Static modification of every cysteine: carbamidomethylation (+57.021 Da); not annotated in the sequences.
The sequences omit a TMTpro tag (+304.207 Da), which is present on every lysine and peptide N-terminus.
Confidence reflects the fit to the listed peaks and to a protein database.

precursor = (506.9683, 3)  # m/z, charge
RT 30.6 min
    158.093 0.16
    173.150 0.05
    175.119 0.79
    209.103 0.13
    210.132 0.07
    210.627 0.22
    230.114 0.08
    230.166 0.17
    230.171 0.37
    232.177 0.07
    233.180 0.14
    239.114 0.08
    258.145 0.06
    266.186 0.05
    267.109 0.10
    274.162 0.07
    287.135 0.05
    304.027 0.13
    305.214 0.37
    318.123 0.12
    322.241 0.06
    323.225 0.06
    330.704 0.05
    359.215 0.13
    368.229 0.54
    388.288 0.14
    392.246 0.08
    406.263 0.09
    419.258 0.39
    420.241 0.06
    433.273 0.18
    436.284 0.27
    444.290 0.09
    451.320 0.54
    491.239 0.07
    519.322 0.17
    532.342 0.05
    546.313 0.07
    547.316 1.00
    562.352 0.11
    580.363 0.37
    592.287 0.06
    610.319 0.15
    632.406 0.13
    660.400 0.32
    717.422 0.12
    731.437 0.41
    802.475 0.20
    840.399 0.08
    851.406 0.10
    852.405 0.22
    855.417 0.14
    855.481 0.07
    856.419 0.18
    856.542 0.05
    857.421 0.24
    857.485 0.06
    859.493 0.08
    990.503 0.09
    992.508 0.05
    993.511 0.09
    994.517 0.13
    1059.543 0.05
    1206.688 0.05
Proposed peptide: NQIAAHEK
Conf.: 99%
Modified residues: only the fixed ones
Mass error: +1.3 ppm
Organism: Rattus norvegicus
Stretches of unproven order: none
Interpreted peaks: intact tag = 305.214, y3^2+ = 359.215, b1 = 419.258, y1 = 451.320, a2 = 519.322, b2 = 547.316, y2-H2O = 562.352, y2 = 580.363, a3 = 632.406, b3 = 660.400, y3 = 717.422, b4 = 731.437, b5 = 802.475, y5 = 859.493

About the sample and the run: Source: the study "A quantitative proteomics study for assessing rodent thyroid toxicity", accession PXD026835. The biological source of the sample is Rattus norvegicus. Conditions of this sample: strain: Wistar (RjHan:WI), male; material: liver; fraction: 1. Proteins were proteolysed with trypsin. Tandem mass spectra were obtained on Q Exactive HF by means of HCD fragmentation.